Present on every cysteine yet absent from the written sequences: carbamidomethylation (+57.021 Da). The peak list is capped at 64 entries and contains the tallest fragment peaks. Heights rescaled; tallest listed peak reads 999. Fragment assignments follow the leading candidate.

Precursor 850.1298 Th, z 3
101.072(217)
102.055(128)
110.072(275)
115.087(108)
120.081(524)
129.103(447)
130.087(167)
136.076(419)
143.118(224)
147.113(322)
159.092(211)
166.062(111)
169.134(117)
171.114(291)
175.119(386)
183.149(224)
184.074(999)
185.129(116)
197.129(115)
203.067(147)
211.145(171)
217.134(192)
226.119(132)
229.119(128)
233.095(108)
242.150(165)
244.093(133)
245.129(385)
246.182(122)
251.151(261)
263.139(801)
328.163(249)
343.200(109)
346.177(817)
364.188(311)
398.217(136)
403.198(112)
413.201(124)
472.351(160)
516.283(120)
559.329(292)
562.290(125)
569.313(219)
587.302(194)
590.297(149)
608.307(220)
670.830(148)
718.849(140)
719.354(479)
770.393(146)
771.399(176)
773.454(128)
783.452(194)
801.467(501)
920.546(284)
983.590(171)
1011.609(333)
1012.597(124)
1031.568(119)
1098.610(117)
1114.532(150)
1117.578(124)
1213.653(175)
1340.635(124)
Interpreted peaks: 801.467 (b7), 129.103 (y1-H2O), 136.076 (immonium Y), 1011.609 (b9), 147.113 (y1), 171.114 (b2), 920.546 (y8), 143.118 (a2), 101.072 (immonium Q), 783.452 (b7-H2O), 1213.653 (b11), 130.087 (y1-NH3), 472.351 (y4), 102.055 (immonium E), 413.201 (internal PISD), 246.182 (y2), 516.283 (y9-NH3^2), 1031.568 (y9-NH3)
Assignment: AVLRPYTPISDESAQGYIDLLVK
P(correct): 90%
Chemical formula: C116H186N28O36; Calculated monoisotopic mass: 2547.3585 Da; Matched intensity: 29%; Organism: Neurospora crassa

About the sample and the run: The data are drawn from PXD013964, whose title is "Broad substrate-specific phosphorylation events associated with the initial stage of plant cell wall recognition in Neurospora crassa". Sample origin: Neurospora crassa. Experimental condition: strain: FGSC 2489; genotype: wild type; medium: Vogel's salts, pre-grown on 2% sucrose; treatment: D-xylose; dose: 2 mM; time: 2 minute. Proteolysis: trypsin. These spectra were measured on Q Exactive.